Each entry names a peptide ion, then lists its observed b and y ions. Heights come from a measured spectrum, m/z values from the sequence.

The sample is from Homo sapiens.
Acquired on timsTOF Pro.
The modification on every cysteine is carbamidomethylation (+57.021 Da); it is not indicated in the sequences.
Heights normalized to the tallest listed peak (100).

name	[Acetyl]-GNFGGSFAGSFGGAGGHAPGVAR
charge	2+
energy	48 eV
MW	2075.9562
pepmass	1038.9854
|| m/e || rel_int || Ion ||
|| 214.082 || 41 || b2 ||
|| 246.156 || 33 || y2 ||
|| 361.151 || 19 || b3 ||
|| 402.246 || 32 || y4 ||
|| 418.172 || 24 || b4 ||
|| 475.194 || 31 || b5 ||
|| 499.299 || 100 || y5 ||
|| 562.226 || 48 || b6 ||
|| 570.336 || 32 || y6 ||
|| 707.395 || 15 || y7 ||
|| 709.294 || 36 || b7 ||
|| 764.416 || 29 || y8 ||
|| 780.331 || 21 || b8 ||
|| 821.438 || 67 || y9 ||
|| 837.353 || 35 || b9 ||
|| 892.475 || 8 || y10 ||
|| 924.385 || 8 || b10 ||
|| 949.496 || 25 || y11 ||
|| 1006.518 || 33 || y12 ||
|| 1128.474 || 29 || b12 ||
|| 1153.586 || 17 || y13 ||
|| 1240.618 || 28 || y14 ||
|| 1297.640 || 30 || y15 ||
|| 1368.677 || 22 || y16 ||
|| 1507.635 || 8 || b17 ||
|| 1578.672 || 6 || b18 ||
END

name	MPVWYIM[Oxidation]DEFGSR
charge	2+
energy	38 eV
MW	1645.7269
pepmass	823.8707
|| m/e || rel_int || Ion ||
|| 319.172 || 45 || y3 ||
|| 328.169 || 100 || b3 ||
|| 466.241 || 27 || y4 ||
|| 514.248 || 50 || b4 ||
|| 595.283 || 20 || y5 ||
|| 677.312 || 28 || b5 ||
|| 710.310 || 21 || y6 ||
|| 790.396 || 11 || b6 ||
|| 857.346 || 43 || y7 ||
|| 937.431 || 17 || b7 ||
|| 970.430 || 43 || y8 ||
|| 1052.458 || 7 || b8 ||
|| 1133.493 || 27 || y9 ||
|| 1319.573 || 11 || y10 ||
END

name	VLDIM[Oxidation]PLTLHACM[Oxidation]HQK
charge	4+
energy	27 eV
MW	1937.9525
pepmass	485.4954
|| m/e || rel_int || Ion ||
|| 275.171 || 16 || y2 ||
|| 328.187 || 100 || b3 ||
|| 412.230 || 14 || y3 ||
|| 441.271 || 22 || b4 ||
|| 464.200 || 23 || y7 2+ ||
|| 520.742 || 34 || y8 2+ ||
|| 559.266 || 23 || y4 ||
|| 571.266 || 50 || y9 2+ ||
|| 588.306 || 26 || b5 ||
|| 676.334 || 48 || y11 2+ ||
|| 719.296 || 19 || y5 ||
|| 749.852 || 42 || y12 2+ ||
|| 790.333 || 43 || y6 ||
|| 806.394 || 18 || y13 2+ ||
|| 927.392 || 25 || y7 ||
|| 1040.476 || 11 || y8 ||
|| 1141.524 || 13 || y9 ||
END

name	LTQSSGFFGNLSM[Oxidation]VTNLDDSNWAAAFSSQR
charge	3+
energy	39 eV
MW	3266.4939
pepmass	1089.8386
|| m/e || rel_int || Ion ||
|| 303.178 || 51 || y2 ||
|| 343.198 || 41 || b3 ||
|| 390.210 || 67 || y3 ||
|| 430.230 || 22 || b4 ||
|| 477.242 || 100 || y4 ||
|| 574.283 || 52 || b6 ||
|| 624.310 || 100 || y5 ||
|| 695.347 || 51 || y6 ||
|| 721.352 || 50 || b7 ||
|| 727.818 || 68 || y13 2+ ||
|| 766.384 || 96 || y7 ||
|| 837.421 || 41 || y8 ||
|| 868.420 || 17 || b8 ||
|| 891.906 || 47 || y16 2+ ||
|| 925.441 || 26 || b9 ||
|| 941.440 || 50 || y17 2+ ||
|| 1014.958 || 31 || y18 2+ ||
|| 1023.501 || 42 || y9 ||
|| 1058.474 || 43 || y19 2+ ||
|| 1115.016 || 35 || y20 2+ ||
|| 1137.544 || 57 || y10 ||
|| 1152.568 || 42 || b11 ||
|| 1172.037 || 39 || y21 2+ ||
|| 1200.548 || 50 || y22 2+ ||
|| 1224.576 || 8 || y11 ||
|| 1274.082 || 37 || y23 2+ ||
|| 1339.603 || 9 || y12 ||
|| 1376.127 || 38 || y25 2+ ||
|| 1454.630 || 23 || y13 ||
END

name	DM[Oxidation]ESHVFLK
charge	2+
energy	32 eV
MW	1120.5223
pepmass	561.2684
|| m/e || rel_int || Ion ||
|| 260.197 || 88 || y2 ||
|| 263.070 || 82 || b2 ||
|| 392.112 || 54 || b3 ||
|| 407.265 || 100 || y3 ||
|| 479.144 || 32 || b4 ||
|| 506.334 || 50 || y4 ||
|| 616.203 || 92 || b5 ||
|| 715.272 || 64 || b6 ||
|| 730.425 || 59 || y6 ||
|| 859.467 || 11 || y7 ||
|| 862.340 || 68 || b7 ||
END

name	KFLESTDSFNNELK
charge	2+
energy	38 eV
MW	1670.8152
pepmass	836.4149
|| m/e || rel_int || Ion ||
|| 260.197 || 8 || y2 ||
|| 276.171 || 38 || b2 ||
|| 389.239 || 38 || y3 ||
|| 389.255 || 53 || b3 ||
|| 503.282 || 100 || y4 ||
|| 518.297 || 22 || b4 ||
|| 605.329 || 58 || b5 ||
|| 617.325 || 7 || y5 ||
|| 706.377 || 22 || b6 ||
|| 764.394 || 25 || y6 ||
|| 821.404 || 46 || b7 ||
|| 851.426 || 61 || y7 ||
|| 908.436 || 19 || b8 ||
|| 966.453 || 34 || y8 ||
|| 1055.504 || 34 || b9 ||
|| 1067.500 || 44 || y9 ||
|| 1154.532 || 42 || y10 ||
|| 1169.547 || 18 || b10 ||
|| 1283.575 || 20 || y11 ||
|| 1283.590 || 16 || b11 ||
|| 1396.659 || 34 || y12 ||
|| 1412.633 || 24 || b12 ||
|| 1543.728 || 43 || y13 ||
END

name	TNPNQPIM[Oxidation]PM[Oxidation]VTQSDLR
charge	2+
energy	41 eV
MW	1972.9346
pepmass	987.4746
|| m/e || rel_int || Ion ||
|| 288.203 || 33 || y2 ||
|| 403.230 || 35 || y3 ||
|| 427.194 || 43 || b4 ||
|| 555.252 || 100 || b5 ||
|| 618.321 || 45 || y5 ||
|| 652.305 || 30 || b6 ||
|| 719.368 || 40 || y6 ||
|| 765.389 || 30 || b7 ||
|| 818.437 || 36 || y7 ||
|| 912.424 || 29 || b8 ||
|| 1062.525 || 52 || y9 ||
|| 1209.560 || 43 || y10 ||
|| 1419.697 || 38 || y12 ||
|| 1484.687 || 28 || b13 ||
|| 1547.756 || 23 || y13 ||
END

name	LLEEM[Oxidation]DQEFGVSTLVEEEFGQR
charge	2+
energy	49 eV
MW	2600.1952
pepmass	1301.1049
|| m/e || rel_int || Ion ||
|| 303.178 || 37 || y2 ||
|| 360.199 || 71 || y3 ||
|| 507.267 || 100 || y4 ||
|| 632.296 || 74 || b5 ||
|| 636.310 || 89 || y5 ||
|| 747.323 || 64 || b6 ||
|| 765.353 || 79 || y6 ||
|| 875.382 || 62 || b7 ||
|| 894.395 || 33 || y7 ||
|| 993.464 || 30 || y8 ||
|| 1004.424 || 33 || b8 ||
|| 1106.548 || 33 || y9 ||
|| 1151.493 || 69 || b9 ||
|| 1208.514 || 51 || b10 ||
|| 1294.627 || 55 || y11 ||
|| 1307.582 || 16 || b11 ||
|| 1393.696 || 75 || y12 ||
END

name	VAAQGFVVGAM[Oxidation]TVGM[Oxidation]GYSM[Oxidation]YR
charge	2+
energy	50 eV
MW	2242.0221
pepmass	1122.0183
|| m/e || rel_int || Ion ||
|| 242.150 || 71 || b3 ||
|| 338.182 || 42 || y2 ||
|| 370.208 || 68 || b4 ||
|| 427.230 || 58 || b5 ||
|| 485.218 || 34 || y3 ||
|| 572.250 || 27 || y4 ||
|| 574.298 || 57 || b6 ||
|| 673.367 || 63 || b7 ||
|| 735.313 || 15 || y5 ||
|| 772.435 || 100 || b8 ||
|| 792.334 || 35 || y6 ||
|| 829.457 || 26 || b9 ||
|| 900.494 || 27 || b10 ||
|| 939.370 || 12 || y7 ||
|| 996.391 || 31 || y8 ||
|| 1047.529 || 31 || b11 ||
|| 1095.460 || 23 || y9 ||
|| 1196.507 || 14 || y10 ||
|| 1247.645 || 6 || b13 ||
|| 1343.543 || 21 || y11 ||
|| 1451.702 || 28 || b15 ||
|| 1471.601 || 6 || y13 ||
|| 1570.670 || 22 || y14 ||
|| 1669.738 || 21 || y15 ||
END

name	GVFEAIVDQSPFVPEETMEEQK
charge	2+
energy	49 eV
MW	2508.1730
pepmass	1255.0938
|| m/e || rel_int || Ion ||
|| 275.171 || 57 || y2 ||
|| 404.214 || 29 || y3 ||
|| 433.208 || 30 || b4 ||
|| 504.245 || 60 || b5 ||
|| 533.257 || 65 || y4 ||
|| 617.329 || 100 || b6 ||
|| 664.297 || 12 || y5 ||
|| 716.398 || 34 || b7 ||
|| 831.425 || 26 || b8 ||
|| 959.483 || 72 || b9 ||
|| 1046.515 || 13 || b10 ||
|| 1120.483 || 30 || y9 ||
|| 1389.705 || 56 || b13 ||
|| 1463.672 || 23 || y12 ||
END

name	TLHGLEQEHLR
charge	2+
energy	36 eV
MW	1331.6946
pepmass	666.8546
|| m/e || rel_int || Ion ||
|| 352.198 || 100 || b3 ||
|| 409.219 || 36 || b4 ||
|| 522.303 || 28 || b5 ||
|| 779.405 || 35 || b7 ||
|| 811.406 || 15 || y6 ||
|| 924.490 || 26 || y7 ||
|| 981.511 || 62 || y8 ||
|| 1045.506 || 35 || b9 ||
|| 1118.570 || 37 || y9 ||
END

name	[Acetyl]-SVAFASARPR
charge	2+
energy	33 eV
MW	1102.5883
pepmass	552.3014
|| m/e || rel_int || Ion ||
|| 229.118 || 63 || b2 ||
|| 272.172 || 46 || y2 ||
|| 300.155 || 81 || b3 ||
|| 428.273 || 28 || y3 ||
|| 447.224 || 78 || b4 ||
|| 499.310 || 50 || y4 ||
|| 518.261 || 33 || b5 ||
|| 586.342 || 71 || y5 ||
|| 605.293 || 46 || b6 ||
|| 657.379 || 100 || y6 ||
|| 804.448 || 34 || y7 ||
|| 832.431 || 20 || b8 ||
|| 875.485 || 56 || y8 ||
|| 929.484 || 12 || b9 ||
|| 974.553 || 6 || y9 ||
END

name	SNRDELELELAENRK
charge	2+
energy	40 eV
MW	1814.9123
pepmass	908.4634
|| m/e || rel_int || Ion ||
|| 358.183 || 23 || b3 ||
|| 417.257 || 100 || y3 ||
|| 473.210 || 84 || b4 ||
|| 602.253 || 45 || b5 ||
|| 715.337 || 62 || b6 ||
|| 730.421 || 66 || y6 ||
|| 844.380 || 38 || b7 ||
|| 859.463 || 10 || y7 ||
|| 957.464 || 23 || b8 ||
|| 1086.506 || 62 || b9 ||
|| 1101.590 || 41 || y9 ||
END